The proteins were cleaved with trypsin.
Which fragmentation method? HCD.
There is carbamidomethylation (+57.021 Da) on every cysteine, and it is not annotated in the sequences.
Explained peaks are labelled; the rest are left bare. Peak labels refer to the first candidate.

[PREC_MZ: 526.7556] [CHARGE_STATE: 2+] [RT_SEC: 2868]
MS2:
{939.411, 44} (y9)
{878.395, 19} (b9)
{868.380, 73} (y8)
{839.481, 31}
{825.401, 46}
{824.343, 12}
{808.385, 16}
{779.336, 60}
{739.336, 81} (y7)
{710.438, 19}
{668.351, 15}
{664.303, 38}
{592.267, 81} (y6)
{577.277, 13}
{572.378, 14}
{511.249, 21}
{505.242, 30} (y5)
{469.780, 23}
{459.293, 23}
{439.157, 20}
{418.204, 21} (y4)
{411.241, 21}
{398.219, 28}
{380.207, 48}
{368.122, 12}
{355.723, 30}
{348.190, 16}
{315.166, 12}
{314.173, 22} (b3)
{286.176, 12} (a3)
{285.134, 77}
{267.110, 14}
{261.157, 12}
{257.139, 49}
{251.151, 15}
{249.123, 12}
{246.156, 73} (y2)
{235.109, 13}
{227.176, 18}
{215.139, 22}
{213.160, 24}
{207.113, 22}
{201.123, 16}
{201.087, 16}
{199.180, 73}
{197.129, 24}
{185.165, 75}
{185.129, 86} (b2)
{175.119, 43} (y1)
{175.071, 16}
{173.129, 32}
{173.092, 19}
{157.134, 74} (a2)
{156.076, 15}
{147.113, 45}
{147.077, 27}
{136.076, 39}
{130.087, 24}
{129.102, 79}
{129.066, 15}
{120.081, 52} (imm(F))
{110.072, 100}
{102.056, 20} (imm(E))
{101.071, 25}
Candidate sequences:
1. LAEFSSGDAR (high)
Modified residues: none; Chemical formula: C44H69N13O17; Explained intensity: 34%; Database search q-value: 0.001; Observed mass: 1051.497 Da; Cleavage: one end was not made by the enzyme; Order not fixed by the main ion series: G7-D8